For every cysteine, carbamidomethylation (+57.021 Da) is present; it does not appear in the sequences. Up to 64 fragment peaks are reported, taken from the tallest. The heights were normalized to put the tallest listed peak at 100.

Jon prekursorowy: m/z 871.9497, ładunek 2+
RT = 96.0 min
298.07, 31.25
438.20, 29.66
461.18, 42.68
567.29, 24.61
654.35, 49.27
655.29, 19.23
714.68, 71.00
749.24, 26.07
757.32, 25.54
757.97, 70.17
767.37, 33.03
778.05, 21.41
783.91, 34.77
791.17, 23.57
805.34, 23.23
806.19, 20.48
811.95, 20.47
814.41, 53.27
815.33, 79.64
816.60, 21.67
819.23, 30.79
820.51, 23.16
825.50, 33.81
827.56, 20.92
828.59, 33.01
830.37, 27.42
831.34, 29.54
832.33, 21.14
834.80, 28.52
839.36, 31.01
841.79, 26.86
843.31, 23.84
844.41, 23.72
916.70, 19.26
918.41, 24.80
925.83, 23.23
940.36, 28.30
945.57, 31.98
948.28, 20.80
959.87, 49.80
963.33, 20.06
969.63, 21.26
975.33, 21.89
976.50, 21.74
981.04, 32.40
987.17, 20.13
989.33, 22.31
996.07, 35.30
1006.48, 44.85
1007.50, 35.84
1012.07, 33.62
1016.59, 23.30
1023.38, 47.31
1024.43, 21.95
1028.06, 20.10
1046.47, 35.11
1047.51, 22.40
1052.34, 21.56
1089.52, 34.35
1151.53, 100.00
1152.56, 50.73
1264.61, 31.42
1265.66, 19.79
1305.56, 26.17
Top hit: DLSYIKQQLSEFGKS [99%]
Monoisotopic mass: 1741.8887 Da; Mass error: -2.2 ppm; Share of listed intensity explained: 36%; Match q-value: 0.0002; Source protein: NAD-dependent malic enzyme (mae2, P40375); Position in protein: 132-146; Taxon: Schizosaccharomyces pombe; Precursor neutral mass: 1741.885 Da
Fragment matches: 438.20 = y4; 567.29 = y5 +E; 654.35 = y6 +S; 767.37 = y7 +L; 1023.38 = y9 +QQ; 1151.53 = y10 +K; 1264.61 = y11 +I; 757.97 = y13^2+ +SY; 814.41 = y14^2+ +L; 1089.52 = b9; 1305.56 = b11 +SE; 298.07 = b3-H2O; 461.18 = b4-H2O; 830.37 = b7-H2O; 831.34 = b7-NH3; 655.29 = y6 M+1; 1024.43 = y9 M+1; 1152.56 = y10 M+1; 1265.66 = y11 M+1

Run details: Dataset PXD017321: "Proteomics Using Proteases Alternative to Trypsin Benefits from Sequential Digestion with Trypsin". Source species: Schizosaccharomyces pombe OY26. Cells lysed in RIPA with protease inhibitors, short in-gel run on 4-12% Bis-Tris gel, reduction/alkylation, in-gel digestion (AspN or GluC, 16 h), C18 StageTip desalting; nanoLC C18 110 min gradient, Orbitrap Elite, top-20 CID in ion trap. Recorded for this sample: strain: oy26; material: whole cell lysate; extract: in-gel digest with AspN. Proteolytic enzyme: Asp-N. Setup: LTQ Orbitrap Elite, CID. The fragment scans are low resolution (about ±0.5 m/z).